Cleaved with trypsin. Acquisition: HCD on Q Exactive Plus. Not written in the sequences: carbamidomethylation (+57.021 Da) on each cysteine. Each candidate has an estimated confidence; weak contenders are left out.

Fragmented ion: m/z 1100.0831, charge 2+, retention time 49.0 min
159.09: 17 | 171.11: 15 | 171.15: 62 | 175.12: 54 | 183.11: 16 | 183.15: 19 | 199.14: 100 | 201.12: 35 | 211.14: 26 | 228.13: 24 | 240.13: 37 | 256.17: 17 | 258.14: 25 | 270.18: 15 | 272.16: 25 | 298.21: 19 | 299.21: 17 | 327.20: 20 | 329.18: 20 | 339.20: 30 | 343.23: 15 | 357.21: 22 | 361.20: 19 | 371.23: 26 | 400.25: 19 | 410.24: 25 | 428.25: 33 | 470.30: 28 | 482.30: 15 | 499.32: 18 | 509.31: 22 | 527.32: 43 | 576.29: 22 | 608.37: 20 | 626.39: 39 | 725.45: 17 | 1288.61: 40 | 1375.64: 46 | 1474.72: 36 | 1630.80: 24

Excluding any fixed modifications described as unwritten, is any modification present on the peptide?
None.

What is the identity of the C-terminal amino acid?
Arginine, symbol R.

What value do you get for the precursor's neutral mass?
Evaluating 2 × (m/z − 1.00728) gives 2198.152 Da.

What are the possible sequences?
1. VVVTGLGVVSPLGCGVETNWR: almost certain

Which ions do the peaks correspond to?
199.14 b2, 171.15 a2, 175.12 y1, 1375.64 y12, 1288.61 y11, 626.39 b7, 240.13 int VTG-H2O, 1474.72 y13, 201.12 int VT, 211.14 int PL, 371.23 int VTGL, 272.16 int TGL, 258.14 int VTG, 1630.80 y15, 228.13 int GLG, 357.21 int VVTG, 576.29 y4, 329.18 int TGLG, 608.37 b7-H2O, 327.20 int GLGV, 183.15 int PL-CO, 298.21 b3, 361.20 y2, 159.09 imm W, 256.17 int GVV, 725.45 b8, 183.11 int VT-H2O, 171.11 int GL, 270.18 int LGV

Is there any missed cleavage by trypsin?
Count: 0.

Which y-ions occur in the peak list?
y1, y2, y4, y11, y12, y13 and y15.

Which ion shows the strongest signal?
m/z 199.14 corresponds to b2, i.e. the first 2 residues (VV), charge 1+.